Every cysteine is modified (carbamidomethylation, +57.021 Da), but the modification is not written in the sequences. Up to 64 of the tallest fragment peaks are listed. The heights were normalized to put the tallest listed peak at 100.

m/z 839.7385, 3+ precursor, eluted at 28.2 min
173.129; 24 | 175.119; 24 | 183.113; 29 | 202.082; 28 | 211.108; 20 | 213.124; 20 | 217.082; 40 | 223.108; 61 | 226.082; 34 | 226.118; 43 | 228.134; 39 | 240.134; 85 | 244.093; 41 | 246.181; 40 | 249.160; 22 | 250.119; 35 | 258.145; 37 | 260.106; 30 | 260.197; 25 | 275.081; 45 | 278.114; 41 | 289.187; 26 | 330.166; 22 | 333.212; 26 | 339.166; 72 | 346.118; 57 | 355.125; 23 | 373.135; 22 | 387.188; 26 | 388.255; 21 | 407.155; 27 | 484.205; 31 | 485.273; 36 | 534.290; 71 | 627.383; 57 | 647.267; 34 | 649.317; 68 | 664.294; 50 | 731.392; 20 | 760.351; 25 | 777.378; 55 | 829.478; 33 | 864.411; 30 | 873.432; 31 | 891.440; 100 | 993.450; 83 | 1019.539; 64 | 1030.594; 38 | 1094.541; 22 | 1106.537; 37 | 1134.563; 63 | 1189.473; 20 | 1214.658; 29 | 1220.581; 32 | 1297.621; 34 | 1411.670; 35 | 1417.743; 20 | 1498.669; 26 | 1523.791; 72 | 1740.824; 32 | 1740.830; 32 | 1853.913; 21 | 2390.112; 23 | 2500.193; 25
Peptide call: KEENYISELNYDKELDNSSVK - 0.99
Mods: none
Formula: C108H169N27O42
Monoisotopic mass: 2516.1918 Da
Explained intensity: 61%
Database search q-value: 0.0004
From protein: Mediator of RNA polymerase II transcription subunit 17, putative (PF3D7_0520200, Q8I3Q8)
Species: Plasmodium falciparum
Order not shown by the fragments: K1-E2, N4-Y5, E14-L15, N17-S18, V20-K21
Assigned peaks: 891.440 = y8, 240.134 = b2-H2O, 993.450 = b8, 534.290 = y5, 649.317 = y6, 1019.539 = y9, 1134.563 = y10, 777.378 = b6, 664.294 = b5, 278.114 = internal NY, 244.093 = internal EN, 217.082 = internal SE, 246.181 = y2, 228.134 = internal LN, 1106.537 = b9, 258.145 = b2, 250.119 = internal NY-CO, 1411.670 = y12, 647.267 = b5-NH3, 226.082 = internal EN-H2O, 1297.621 = y11, 1220.581 = b10, 1740.830 = y15, 873.432 = y8-H2O, 484.205 = b4-NH3, 864.411 = b7, 202.082 = internal NS, 407.155 = internal ENY, 333.212 = y3, 1498.669 = b12, 387.188 = b3, 760.351 = b6-NH3, 355.125 = internal EEN-H2O, 373.135 = internal EEN, 330.166 = internal ISE, 1853.913 = y16

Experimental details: Sample origin: Plasmodium falciparum 3D7. The study asks whether Plasmodium falciparum has a Mediator complex. It identifies interaction partners of the conserved Mediator subunit PfMed31 by co-immunoprecipitation of HA-tagged PfMed31 from parasites, followed by mass spectrometry. Only one pull-down run is deposited. Conditions of this sample: strain: 3D7; genotype: PfMed31 HA-tagged; treatment: bait: PfMed31-HA. The protein sample was treated with trypsin for digestion. Acquisition instrument: Q Exactive.